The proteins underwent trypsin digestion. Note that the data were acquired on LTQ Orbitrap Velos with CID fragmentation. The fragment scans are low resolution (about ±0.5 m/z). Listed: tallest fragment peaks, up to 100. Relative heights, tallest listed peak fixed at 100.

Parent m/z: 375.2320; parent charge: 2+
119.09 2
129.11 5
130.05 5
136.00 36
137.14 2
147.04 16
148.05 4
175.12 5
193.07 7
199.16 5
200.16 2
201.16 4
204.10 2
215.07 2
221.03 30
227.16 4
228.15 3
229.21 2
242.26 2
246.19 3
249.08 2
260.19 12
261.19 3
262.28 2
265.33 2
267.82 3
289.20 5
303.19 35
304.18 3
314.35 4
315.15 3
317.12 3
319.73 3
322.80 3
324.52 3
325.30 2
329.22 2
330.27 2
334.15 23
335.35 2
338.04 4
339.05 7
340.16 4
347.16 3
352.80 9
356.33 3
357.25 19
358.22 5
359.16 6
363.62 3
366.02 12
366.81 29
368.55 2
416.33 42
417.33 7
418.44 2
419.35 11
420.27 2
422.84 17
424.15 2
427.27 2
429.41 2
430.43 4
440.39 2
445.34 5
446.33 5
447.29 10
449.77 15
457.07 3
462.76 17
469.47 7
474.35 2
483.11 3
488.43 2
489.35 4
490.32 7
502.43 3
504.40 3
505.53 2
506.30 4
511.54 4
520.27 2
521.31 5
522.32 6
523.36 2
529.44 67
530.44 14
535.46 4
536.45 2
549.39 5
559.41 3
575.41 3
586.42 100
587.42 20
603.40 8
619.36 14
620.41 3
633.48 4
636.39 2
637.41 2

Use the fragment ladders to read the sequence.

Since the precursor at m/z 375.2320 has charge 2+, its neutral mass is 748.449 Da.

The y ladder begins at 19.018 (water plus a proton) and is read from the C-terminus:
y1 147.04: +128.02 = K/Q
y2 246.19: +99.15 = V
y3 303.19: +57.00 = G
y4 416.33: +113.14 = L/I
y5 529.44: +113.11 = L/I
y6 586.42: +56.98 = G
Beyond the last y ion, up to the whole peptide (MH+): 163.04 = Y

Take a proton (1.007) as the start and read the b series from the N-terminus:
b2 221.03: +220.02 = possibly G + Y
b3 334.15: +113.12 = L/I
b4 447.29: +113.14 = L/I
b5 504.40: +57.11 = G
b6 603.40: +99.00 = V
Difference between MH+ less water and the last b ion: 128.05 = K/Q

With a calculated mass of 748.448 Da, YGLIGVK is the matched peptide. The steps do not tell L from I or K from Q, so the letters chosen there are not shown by the ladders.

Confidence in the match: almost certain
Labelled peaks: y6 at 586.42; y5 at 529.44; y4 at 416.33; y3 at 303.19; b2 at 221.03; b3 at 334.15; y6 13C at 587.42; y1 at 147.04; y5 13C at 530.44; b4 at 447.29; b6 at 603.40; y4 13C at 417.33; y1-H2O at 129.11; y2 at 246.19; b5 at 504.40